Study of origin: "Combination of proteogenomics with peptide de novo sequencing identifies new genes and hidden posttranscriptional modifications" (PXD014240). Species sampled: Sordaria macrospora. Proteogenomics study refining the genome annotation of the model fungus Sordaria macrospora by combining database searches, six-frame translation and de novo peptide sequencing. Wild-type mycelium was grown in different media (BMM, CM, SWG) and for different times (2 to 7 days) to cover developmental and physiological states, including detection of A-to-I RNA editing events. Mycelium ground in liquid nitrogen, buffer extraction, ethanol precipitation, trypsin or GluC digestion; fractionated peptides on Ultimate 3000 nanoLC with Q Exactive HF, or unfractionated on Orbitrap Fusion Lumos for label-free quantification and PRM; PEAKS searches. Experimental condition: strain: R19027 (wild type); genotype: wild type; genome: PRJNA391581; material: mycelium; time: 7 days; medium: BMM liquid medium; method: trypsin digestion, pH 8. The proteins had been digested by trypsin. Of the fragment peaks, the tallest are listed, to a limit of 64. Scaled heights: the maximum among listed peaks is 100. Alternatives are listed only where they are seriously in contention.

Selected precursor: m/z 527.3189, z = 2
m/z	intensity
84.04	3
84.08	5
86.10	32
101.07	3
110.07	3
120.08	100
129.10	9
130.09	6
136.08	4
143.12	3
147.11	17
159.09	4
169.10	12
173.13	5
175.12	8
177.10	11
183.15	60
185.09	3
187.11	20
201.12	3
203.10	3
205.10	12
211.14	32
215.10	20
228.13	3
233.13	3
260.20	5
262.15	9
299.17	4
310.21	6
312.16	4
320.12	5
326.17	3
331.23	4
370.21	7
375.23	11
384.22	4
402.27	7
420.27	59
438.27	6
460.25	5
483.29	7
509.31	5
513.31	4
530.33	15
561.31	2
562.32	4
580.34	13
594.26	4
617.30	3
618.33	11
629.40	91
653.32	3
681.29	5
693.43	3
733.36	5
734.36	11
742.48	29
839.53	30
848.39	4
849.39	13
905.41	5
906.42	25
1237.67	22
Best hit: VDPIVQAAIK
Probability correct: 99%
PTMs: none; Monoisotopic mass: 1052.6230 Da; Mass error: +0.2 ppm; Explained intensity: 60%; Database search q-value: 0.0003; Protein: Dienelactone hydrolase domain-containing protein (SMACR_09624, A0A8S8ZB47); Protein positions: 115-124; Order not fixed by the main ion series: V1-D2
Identified fragments: y1+ 147.11, y2+ 260.20, y3+ 331.23, y4+ 402.27, y5+ 530.33, y6+ 629.40, y7+ 742.48, y8+ 839.53, y8++ 420.27, b2+ 215.10, b3+ 312.16, y1-H2O+ 129.10, y1-NH3+ 130.09, y5-NH3+ 513.31, a2+ 187.11, int(PI-CO) 183.15, int(PI) 211.14, int(VQ) 228.13, int(VQA) 299.17, int(PIV) 310.21, int(DPI) 326.17, int(VQAA) 370.21, int(QAAI) 384.22, int(PIVQ) 438.27, int(PIVQA) 509.31, int(PIVQAA) 580.34, imm. Q-NH3 84.04, imm. K-NH3 84.08, imm. L/I 86.10, imm. Q 101.07